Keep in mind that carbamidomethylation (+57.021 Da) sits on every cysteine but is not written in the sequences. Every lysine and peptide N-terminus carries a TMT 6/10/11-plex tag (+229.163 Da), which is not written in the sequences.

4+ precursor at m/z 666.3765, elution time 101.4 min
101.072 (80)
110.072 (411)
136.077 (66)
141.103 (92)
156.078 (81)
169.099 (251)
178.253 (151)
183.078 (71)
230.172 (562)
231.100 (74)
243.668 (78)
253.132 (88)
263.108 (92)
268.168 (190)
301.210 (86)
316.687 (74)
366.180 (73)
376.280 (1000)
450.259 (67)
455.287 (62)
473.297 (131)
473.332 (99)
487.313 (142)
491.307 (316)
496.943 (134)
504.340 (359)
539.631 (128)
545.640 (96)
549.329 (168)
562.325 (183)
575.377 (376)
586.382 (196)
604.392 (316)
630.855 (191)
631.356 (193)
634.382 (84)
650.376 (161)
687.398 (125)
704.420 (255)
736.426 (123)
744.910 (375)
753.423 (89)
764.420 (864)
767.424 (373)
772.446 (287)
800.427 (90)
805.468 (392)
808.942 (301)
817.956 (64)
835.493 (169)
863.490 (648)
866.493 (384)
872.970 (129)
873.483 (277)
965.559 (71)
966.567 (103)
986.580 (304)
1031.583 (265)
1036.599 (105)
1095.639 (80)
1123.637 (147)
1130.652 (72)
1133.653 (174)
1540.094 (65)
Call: AATLADTLHHIDQQITEAQK
P(correct): 99%
Modified residues: only the fixed ones
Calculated monoisotopic mass: 2661.4492 Da
Mass error: +10.4 ppm
Backbone bonds with an ion: 17 of 19
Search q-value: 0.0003
From protein: Flagellar hook-associated protein 1 (flgK, B8FTW0)
Location: 145-164
Organism: Desulfitobacterium hafniense
Neutral mass: 2661.477 Da
Order not shown by the fragments: A5-D6, T7-L8
Ions assigned:
376.28,y1
764.42,y18³⁺
230.17,intact tag
110.07,H immonium
805.47,y5
575.38,y3
744.91,b12²⁺
504.34,y2
986.58,b8
808.94,b13²⁺
772.45,b6
704.42,y4
586.38,b4
631.36,b10²⁺ iso1
630.86,b10²⁺
562.33,b9²⁺
1123.64,b9
487.31,y2-NH3
496.94,b12³⁺
473.30,b3
872.97,b14²⁺
539.63,b13³⁺
687.40,b11²⁺
800.43,b13-NH3²⁺
301.21,b1
101.07,Q immonium
231.10,int(TE)
366.18,int(HID)
455.29,b3-H2O

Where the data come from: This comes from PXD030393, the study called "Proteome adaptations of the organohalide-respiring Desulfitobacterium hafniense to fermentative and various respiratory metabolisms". The sample comes from Desulfitobacterium hafniense DCB-2. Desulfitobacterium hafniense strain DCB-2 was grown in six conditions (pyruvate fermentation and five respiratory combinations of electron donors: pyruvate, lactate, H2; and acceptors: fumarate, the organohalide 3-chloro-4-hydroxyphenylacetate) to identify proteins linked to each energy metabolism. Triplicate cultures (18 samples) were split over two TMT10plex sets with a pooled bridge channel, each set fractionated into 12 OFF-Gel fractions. Sample details: strain: DCB-2; material: cells; extract: OFF-Gel peptide fraction; fraction: 05. Cleaved with trypsin. Instrument and fragmentation method: Orbitrap Fusion Lumos, HCD.